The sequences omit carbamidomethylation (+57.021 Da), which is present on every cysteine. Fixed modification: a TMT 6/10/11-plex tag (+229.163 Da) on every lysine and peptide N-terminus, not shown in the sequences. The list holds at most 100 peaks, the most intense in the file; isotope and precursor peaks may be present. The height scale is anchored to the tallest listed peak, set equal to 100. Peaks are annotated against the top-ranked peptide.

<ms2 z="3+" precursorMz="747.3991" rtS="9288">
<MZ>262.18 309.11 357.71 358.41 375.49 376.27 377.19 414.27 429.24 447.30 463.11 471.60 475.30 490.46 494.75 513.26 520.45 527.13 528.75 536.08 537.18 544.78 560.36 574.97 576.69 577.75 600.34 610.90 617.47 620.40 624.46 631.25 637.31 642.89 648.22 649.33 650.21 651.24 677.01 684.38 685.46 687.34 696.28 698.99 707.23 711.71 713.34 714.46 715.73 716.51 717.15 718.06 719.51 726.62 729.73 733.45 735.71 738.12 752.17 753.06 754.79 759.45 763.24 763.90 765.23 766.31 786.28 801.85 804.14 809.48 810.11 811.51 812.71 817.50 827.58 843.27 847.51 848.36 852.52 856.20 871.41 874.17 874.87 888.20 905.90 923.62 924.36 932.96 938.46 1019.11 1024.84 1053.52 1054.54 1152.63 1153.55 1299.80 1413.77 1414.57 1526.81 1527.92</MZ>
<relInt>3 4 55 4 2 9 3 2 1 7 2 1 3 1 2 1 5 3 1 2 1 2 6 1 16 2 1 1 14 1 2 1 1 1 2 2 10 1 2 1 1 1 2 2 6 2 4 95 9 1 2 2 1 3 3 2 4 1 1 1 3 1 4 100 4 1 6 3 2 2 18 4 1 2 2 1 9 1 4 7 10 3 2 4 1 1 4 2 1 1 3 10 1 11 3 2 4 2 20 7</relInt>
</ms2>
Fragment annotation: 376.27 = y1 +K; 520.45 = y3 +GS; 617.47 = y4 +P; 714.46 = y5 +P; 357.71 = y5++; 414.27 = y6++ +L; 544.78 = y8++ +FN; 1053.52 = b6; 1152.63 = b7 +V; 576.69 = b7++; 650.21 = b8++ +F; 1413.77 = b9 +N; 1526.81 = b10 +L; 763.90 = b10++; 1054.54 = b6 isotope; 1153.55 = b7 isotope; 1527.92 = b10 isotope
Best candidate: FPYDWDVFNLPPGSK
Certainty: high
Modifications: only the fixed ones
Theoretical neutral mass: 2239.1719 Da
Precursor mass error: +1.6 ppm
Intensity explained: 61%
Bond coverage: 8 of 14
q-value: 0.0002
Protein match: Uncharacterized protein (PAPYR_690, A0ABQ8UW39)
Residues: 24-38
Protein's organism: Paratrimastix pyriformis

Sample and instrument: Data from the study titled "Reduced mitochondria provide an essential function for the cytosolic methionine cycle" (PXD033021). Sample organism: Paratrimastix pyriformis. Sample conditions: material: cells; tmt channels: differential centrifugation subcellular fractions (LOPIT). For digestion, trypsin was used. Fragment spectra were generated by CID and measured on Orbitrap Fusion. Fragment masses are of low resolution, good to about 0.5 m/z.